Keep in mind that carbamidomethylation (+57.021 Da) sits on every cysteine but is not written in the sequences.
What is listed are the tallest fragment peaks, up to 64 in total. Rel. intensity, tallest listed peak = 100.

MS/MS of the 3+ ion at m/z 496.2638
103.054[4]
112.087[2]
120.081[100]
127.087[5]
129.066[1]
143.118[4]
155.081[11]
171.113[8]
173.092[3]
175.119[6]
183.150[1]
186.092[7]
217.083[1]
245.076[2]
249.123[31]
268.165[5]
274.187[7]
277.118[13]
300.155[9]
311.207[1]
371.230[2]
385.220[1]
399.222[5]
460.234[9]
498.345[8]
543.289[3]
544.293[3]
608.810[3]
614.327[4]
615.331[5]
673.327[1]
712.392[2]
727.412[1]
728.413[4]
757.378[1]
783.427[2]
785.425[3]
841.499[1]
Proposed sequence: VAVEAELDSDVLAR (fairly confident)
Mods: none | Calculated mass: 1485.7675 Da | Cleavages seen: 4 of 13 | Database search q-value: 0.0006 | Source protein: Probable cell division protein WhiA (whiA, A0A147F512) | Order not fixed by the main ion series: V1-A2, V3-E4, A5-L7, D8-A13
Fragment matches: immonium R-NH3 at 112.09; a2 at 143.12; b2 at 171.11; y1 at 175.12; a4 at 371.23; b4 at 399.22; b7 at 712.39; y7-H2O at 757.38

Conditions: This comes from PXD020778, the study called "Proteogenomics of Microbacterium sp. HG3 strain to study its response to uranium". The sample is from Microbacterium sp. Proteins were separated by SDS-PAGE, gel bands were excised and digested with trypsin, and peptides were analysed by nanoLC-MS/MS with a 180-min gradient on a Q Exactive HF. The protease used was trypsin. The mass spectrometer used for acquisition was Q Exactive HF.